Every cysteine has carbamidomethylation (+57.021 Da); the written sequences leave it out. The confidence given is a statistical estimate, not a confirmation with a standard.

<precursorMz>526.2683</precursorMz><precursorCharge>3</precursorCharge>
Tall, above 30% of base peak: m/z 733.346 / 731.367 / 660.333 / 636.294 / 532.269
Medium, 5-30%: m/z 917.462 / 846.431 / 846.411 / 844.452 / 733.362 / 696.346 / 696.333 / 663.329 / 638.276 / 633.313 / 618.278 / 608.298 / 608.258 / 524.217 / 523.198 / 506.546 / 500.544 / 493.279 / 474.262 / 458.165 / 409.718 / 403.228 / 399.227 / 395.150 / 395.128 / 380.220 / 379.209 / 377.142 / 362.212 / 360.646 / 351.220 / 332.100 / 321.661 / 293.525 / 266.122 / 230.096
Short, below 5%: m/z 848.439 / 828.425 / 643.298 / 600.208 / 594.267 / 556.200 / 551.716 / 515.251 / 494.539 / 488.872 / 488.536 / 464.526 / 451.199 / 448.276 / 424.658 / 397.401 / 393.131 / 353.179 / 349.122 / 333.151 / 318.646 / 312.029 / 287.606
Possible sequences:
- CPHAGLPLAQELDR [almost certain, 99%]
Elemental formula: C67H109N21O21S
Theoretical neutral mass: 1575.7828 Da
Error: +0.2 ppm
Bonds covered: 8 of 13
Observed mass: 1575.783 Da
Residues whose order the peaks leave open: C1-H3, A4-G5, L12-R14
Fragment annotation: 230.096 a2; 318.646 b6(2+); 321.661 y5-18(2+); 377.142 b3-18; 379.209 internal HAGL; 395.150 b3; 403.228 y3; 515.251 y4-17; 523.198 b5; 532.269 y4; 608.298 a6; 618.278 b6-18; 636.294 b6; 643.298 y5-17; 660.333 y5; 731.367 y6; 733.346 b7; 828.425 b8-18; 844.452 y7; 846.431 b8; 917.462 b9

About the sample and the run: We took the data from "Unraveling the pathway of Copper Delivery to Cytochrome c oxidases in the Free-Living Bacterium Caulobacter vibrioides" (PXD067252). The sample originates from Caulobacter vibrioides NA1000. The protein sample was treated with trypsin for digestion. Instrument: timsTOF Pro.